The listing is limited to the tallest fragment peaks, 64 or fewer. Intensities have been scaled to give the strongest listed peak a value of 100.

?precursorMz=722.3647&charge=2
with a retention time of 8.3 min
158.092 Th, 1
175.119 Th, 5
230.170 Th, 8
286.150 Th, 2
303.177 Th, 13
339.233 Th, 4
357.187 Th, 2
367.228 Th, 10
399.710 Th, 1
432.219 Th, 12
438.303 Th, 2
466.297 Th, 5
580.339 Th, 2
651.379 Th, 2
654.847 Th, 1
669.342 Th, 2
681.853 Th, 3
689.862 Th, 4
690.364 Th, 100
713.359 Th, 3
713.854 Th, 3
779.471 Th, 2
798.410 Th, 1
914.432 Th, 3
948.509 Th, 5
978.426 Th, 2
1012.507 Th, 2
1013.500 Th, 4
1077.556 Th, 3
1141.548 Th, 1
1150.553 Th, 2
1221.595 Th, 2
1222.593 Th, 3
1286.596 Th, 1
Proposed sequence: [TMT6plex]-HVNAM[Oxidation]VDEQR
Chance of being right: 99%
Also possible: -
Calculated mass: 1442.7139 Da
Matched intensity: 89%
Bonds covered: 8 of 9
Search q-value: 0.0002
From protein: Trigger factor (tig, A0A6P1ZGE1)
Protein positions: 312-321
Order not fixed by the main ion series: V6-D7
Fragment matches: 158.092 is y1-NH3, 175.119 is y1, 230.170 is tag ion, 286.150 is y2-NH3, 303.177 is y2, 339.233 is a1, 367.228 is b1, 399.710 is b5++, 432.219 is y3, 438.303 is a2, 466.297 is b2, 580.339 is b3, 651.379 is b4, 690.364 is p-CH4SO++, 713.359 is p-H2O++, 713.854 is p-NH3++, 798.410 is b5, 914.432 is y8-CH4SO, 948.509 is b7-CH4SO, 978.426 is y8, 1012.507 is b7, 1013.500 is y9-CH4SO, 1077.556 is b8-CH4SO, 1141.548 is b8

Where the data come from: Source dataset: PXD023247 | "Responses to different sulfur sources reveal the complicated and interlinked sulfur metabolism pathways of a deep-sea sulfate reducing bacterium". Sample organism: Oceanidesulfovibrio marinus. Sample conditions: run type: fraction series; strain: CS1; material: cells. The digestion used trypsin. The measurements used Q Exactive Plus as the mass spectrometer and HCD for fragmentation.